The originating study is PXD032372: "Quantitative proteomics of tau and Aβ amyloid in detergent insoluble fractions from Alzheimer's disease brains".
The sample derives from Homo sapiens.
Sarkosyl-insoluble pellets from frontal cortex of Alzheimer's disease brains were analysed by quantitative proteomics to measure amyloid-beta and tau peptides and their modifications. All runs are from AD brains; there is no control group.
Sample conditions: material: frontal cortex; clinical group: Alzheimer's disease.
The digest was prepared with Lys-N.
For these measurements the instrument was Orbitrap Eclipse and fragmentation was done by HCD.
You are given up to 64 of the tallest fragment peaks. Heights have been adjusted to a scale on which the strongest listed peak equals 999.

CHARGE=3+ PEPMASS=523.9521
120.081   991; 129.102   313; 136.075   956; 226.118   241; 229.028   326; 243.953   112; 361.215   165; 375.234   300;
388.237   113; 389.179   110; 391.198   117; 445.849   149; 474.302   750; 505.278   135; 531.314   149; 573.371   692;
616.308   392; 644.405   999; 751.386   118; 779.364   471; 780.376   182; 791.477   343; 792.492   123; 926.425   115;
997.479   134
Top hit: KDFPQYFAVVSRI
How sure: 99%
Mods: none
Formula: C75H112N18O19
Calculated mass: 1568.8351 Da
Error: -0.4 ppm
Intensity explained: 76%
Bond coverage: 7 of 12
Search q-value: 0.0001
Species: Homo sapiens
What each peak is:
644.405: y6+
120.081: immonium F
136.075: immonium Y
474.302: y4+
573.371: y5+
779.364: b6+
616.308: b5+
791.477: y7+
375.234: y3+
226.118: b2-H2O+
997.479: b8+
391.198: b3+
389.179: int. PQY